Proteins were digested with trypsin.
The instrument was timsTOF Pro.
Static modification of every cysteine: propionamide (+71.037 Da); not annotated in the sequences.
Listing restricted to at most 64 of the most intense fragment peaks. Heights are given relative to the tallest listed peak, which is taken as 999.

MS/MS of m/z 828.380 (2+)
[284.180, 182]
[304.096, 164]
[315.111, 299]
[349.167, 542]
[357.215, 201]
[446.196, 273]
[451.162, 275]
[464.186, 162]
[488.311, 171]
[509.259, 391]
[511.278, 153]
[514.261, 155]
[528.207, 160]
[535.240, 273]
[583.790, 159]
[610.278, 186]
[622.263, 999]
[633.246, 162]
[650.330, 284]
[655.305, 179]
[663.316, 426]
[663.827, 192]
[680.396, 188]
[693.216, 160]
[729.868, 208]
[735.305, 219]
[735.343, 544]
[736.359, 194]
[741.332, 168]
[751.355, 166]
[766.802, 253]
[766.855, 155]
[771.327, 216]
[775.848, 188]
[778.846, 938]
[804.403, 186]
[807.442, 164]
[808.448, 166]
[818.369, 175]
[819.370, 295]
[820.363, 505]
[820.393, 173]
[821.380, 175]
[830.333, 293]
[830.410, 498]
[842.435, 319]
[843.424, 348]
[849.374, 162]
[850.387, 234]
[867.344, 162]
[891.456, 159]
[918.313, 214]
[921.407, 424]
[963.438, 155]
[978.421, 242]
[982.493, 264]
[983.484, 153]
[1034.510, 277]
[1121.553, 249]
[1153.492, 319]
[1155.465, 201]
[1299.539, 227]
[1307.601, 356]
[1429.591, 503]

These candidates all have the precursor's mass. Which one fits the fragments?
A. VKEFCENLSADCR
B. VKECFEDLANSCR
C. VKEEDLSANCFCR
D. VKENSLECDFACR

Choice A, VKEFCENLSADCR. Matched b and y ions per candidate: 14 for A, 8 for B, 6 for C and 6 for D.

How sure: 0.99
Assignments: 349.167 y2, 357.215 b3, 451.162 EFC internal, 464.186 y3, 535.240 y4, 622.263 y5, 735.343 y6, 741.332 b12(2+), 778.846 y12(2+), 819.370 p-H2O(2+), 849.374 y7, 921.407 b7, 978.421 y8, 1034.510 b8, 1299.539 y10, 1307.601 b11